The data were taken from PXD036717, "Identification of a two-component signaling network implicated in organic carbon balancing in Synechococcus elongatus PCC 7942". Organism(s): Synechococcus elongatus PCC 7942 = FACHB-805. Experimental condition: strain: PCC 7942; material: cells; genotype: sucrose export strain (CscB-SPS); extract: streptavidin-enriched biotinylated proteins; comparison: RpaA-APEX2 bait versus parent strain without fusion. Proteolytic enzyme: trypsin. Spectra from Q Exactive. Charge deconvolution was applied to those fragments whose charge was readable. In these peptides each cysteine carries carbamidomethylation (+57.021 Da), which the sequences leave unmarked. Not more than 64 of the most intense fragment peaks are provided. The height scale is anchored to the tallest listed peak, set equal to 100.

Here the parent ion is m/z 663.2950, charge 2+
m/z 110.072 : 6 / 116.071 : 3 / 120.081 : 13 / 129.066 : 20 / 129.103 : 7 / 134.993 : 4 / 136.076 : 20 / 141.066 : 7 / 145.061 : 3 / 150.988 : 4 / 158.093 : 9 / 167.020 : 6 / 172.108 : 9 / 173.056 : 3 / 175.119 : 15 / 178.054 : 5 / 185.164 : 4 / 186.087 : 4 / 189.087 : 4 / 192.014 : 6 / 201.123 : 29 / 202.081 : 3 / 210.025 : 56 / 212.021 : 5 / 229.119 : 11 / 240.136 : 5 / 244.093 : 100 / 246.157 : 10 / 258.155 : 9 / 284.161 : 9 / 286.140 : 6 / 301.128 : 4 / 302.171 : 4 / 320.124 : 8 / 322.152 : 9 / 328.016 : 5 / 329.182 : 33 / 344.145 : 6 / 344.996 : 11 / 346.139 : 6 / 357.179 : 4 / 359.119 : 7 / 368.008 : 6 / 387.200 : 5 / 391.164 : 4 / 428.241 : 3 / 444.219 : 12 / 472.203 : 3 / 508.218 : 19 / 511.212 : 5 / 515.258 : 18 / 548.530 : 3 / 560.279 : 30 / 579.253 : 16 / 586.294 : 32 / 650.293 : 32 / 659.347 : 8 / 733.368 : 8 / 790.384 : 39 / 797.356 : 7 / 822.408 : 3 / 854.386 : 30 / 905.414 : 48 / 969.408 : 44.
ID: AGDIDGFAAGEM[Oxidation]R
P(correct): 99%
Other possibilities: none
Modifications: oxidation on M12 | Chemical formula: C54H84N16O21S | Monoisotopic mass: 1324.5718 Da | Matched intensity: 63% | Taxon: Synechococcus elongatus | Observed mass: 1324.575 Da
Fragment matches:
120.081: imm. F
129.066: b2
158.093: y1-NH3
175.119: y1
244.093: b3
258.155: y2-CH4SO
286.140: internal-GDI
320.124: internal-DGF
322.152: y2
329.182: a4
344.145: internal-DID
357.179: b4
387.200: y3-CH4SO
391.164: internal-DGFA
444.219: y4-CH4SO
472.203: b5
508.218: y4
511.212: b6-H2O
515.258: y5-CH4SO
579.253: y5
586.294: y6-CH4SO
650.293: y6
790.384: y8-CH4SO
797.356: y7
854.386: y8
905.414: y9-CH4SO
969.408: y9